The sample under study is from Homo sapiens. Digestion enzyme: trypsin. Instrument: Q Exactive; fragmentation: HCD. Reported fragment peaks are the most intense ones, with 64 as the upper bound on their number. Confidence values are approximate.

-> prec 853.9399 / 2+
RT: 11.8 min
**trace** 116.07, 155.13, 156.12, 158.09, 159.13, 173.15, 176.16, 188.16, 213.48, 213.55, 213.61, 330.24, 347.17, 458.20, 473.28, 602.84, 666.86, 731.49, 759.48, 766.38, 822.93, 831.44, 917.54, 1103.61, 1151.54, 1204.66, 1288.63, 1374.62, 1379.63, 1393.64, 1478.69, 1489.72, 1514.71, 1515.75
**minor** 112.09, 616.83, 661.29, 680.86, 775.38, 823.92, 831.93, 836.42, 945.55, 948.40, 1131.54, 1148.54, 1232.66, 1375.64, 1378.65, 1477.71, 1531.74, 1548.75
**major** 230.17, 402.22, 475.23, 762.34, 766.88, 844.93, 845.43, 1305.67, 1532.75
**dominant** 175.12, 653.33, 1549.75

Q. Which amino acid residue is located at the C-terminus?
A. Arginine (R).

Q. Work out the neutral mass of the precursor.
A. With 1.00728 as the proton mass, (m/z − 1.00728) × 2 = 1705.865 Da.

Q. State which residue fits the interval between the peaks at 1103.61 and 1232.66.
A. Observed 129.05, residue mass 129.04, matched to glutamate (E).

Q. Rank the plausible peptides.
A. [TMT6plex]-GDK[TMT6plex]GETGEQGDR (prob. 0.99)

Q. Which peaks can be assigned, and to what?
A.
112.09,R-NH3 immonium
158.09,y1-NH3
175.12,y1
230.17,intact tag
347.17,y3
402.22,b2
458.20,y4-NH3
475.23,y4
616.83,b8 2+
653.33,y10 2+
661.29,y6
680.86,b9 2+
731.49,a3
759.48,b3
762.34,y7
766.88,b11 2+
844.93,prec-H2O 2+
845.43,prec-NH3 2+
917.54,a5
945.55,b5
948.40,y9
1103.61,b7
1204.66,a8
1232.66,b8
1288.63,y10-NH3
1305.67,y10
1515.75,b11-NH3
1532.75,b11

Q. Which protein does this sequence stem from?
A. Collagen alpha-1(I) chain (COL1A1, P02452), residues 1094 to 1105.